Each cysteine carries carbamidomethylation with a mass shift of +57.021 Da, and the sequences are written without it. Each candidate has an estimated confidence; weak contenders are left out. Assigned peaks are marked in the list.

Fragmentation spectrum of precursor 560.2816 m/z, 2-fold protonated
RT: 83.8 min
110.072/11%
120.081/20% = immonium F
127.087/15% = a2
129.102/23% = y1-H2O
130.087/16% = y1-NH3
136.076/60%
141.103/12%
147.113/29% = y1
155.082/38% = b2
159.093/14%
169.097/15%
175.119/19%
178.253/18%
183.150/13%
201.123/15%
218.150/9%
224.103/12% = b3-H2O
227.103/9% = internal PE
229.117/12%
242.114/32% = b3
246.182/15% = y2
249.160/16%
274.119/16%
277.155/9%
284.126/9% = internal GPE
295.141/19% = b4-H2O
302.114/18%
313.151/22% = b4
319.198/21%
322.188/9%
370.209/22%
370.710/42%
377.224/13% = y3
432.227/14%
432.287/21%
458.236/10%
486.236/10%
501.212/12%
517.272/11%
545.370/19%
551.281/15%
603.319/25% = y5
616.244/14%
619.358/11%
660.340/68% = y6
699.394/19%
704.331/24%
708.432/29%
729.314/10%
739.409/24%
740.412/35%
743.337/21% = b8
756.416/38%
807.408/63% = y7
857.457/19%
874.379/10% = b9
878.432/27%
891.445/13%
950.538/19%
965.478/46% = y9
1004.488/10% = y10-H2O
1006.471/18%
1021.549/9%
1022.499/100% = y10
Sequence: PGSAFGPEMVK [99%]
Measured neutral mass: 1118.549 Da

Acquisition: Source species: Moorella thermoacetica ATCC 39073. Experimental condition: strain: ATCC 39073. Protease used: trypsin. Mass spectrometer Orbitrap Fusion Lumos, fragmentation HCD.